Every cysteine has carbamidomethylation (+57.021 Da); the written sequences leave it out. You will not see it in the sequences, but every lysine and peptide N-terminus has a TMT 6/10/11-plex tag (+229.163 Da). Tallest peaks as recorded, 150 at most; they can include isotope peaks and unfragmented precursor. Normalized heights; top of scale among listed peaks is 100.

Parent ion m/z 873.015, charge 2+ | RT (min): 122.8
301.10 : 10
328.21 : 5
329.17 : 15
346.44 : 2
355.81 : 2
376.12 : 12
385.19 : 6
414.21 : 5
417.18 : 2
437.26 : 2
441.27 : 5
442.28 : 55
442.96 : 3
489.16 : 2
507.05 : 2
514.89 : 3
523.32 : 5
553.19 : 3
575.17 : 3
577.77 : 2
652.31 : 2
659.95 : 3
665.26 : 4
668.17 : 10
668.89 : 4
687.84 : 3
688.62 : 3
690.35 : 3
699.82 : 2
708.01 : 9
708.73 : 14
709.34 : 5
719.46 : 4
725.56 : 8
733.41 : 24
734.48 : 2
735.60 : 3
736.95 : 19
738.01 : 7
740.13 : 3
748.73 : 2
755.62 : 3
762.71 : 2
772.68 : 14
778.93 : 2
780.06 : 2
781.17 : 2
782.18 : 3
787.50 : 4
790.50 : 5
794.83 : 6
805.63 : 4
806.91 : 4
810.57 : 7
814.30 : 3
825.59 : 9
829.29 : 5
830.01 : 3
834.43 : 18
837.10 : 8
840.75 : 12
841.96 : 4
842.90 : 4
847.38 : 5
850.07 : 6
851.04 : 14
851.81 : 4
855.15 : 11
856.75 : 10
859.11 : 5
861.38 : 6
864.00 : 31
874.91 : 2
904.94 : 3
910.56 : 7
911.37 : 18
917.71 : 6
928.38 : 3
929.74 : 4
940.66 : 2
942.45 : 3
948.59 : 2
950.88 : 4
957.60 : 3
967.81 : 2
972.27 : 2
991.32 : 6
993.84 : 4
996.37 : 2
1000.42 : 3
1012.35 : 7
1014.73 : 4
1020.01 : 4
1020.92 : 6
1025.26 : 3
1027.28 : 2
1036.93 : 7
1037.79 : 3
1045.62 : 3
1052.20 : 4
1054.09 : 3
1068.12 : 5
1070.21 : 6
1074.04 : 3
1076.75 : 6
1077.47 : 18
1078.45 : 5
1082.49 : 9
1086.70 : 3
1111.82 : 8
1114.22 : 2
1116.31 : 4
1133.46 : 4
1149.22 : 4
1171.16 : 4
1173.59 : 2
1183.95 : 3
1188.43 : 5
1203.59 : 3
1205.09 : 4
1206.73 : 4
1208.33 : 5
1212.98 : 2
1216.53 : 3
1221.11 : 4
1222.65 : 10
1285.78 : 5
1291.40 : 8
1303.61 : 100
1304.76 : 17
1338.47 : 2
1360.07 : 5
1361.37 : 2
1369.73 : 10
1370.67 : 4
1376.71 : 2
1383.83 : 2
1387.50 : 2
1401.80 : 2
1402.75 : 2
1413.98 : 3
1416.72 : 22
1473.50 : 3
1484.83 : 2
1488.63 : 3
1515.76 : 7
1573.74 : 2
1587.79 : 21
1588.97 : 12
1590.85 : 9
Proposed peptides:
1) VLPEGGETPLFK (prob. 0.98)
Modifications: only the fixed ones
Monoisotopic mass: 1744.0177 Da
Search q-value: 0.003
Measured neutral mass: 1744.015 Da
Specificity: one end was not made by the enzyme
Fragment ions:
376.12 → y1
523.32 → y2
733.41 → y4
834.43 → y5
1077.47 → y8
1303.61 → y10
1416.72 → y11
708.73 → y11 2+
329.17 → b1
442.28 → b2
668.17 → b4
911.37 → b7
1222.65 → b10
1369.73 → b11
301.10 → a1
414.21 → a2
864.00 → parent-H2O 2+
734.48 → y4 iso1
1078.45 → y8 iso1
1304.76 → y10 iso1
1370.67 → b11 iso1

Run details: Biological source: Homo sapiens. Proteins were subjected to digestion with trypsin. Mass spectrometer: Orbitrap Fusion. Fragmentation method: CID. Fragment masses are of low resolution, good to about 0.5 m/z.